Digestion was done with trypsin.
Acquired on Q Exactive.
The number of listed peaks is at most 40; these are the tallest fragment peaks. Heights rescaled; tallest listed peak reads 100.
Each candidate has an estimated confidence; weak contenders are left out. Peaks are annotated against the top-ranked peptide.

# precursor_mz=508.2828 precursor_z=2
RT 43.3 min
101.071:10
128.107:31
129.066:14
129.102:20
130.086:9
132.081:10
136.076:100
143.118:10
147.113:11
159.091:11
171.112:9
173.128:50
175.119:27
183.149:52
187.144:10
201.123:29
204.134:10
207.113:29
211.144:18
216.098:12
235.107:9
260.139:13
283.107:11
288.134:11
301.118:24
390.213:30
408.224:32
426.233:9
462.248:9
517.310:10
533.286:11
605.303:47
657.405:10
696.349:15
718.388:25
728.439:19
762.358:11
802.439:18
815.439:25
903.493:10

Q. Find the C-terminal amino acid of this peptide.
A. K, that is, lysine.

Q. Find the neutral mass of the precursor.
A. 1014.551 Da, obtained as 2 × (m/z − 1.00728).

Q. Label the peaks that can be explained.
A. 101.07 is imm. Q, 129.10 is y1-H2O, 130.09 is y1-NH3, 147.11 is y1, 159.09 is imm. W, 173.13 is a2, 201.12 is b2, 204.13 is y2, 390.21 is y3, 408.22 is y7++, 426.23 is internal PLSQ, 605.30 is y5, 718.39 is y6, 815.44 is y7

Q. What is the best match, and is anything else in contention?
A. VTPLSQWGK (confident)

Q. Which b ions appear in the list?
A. b2.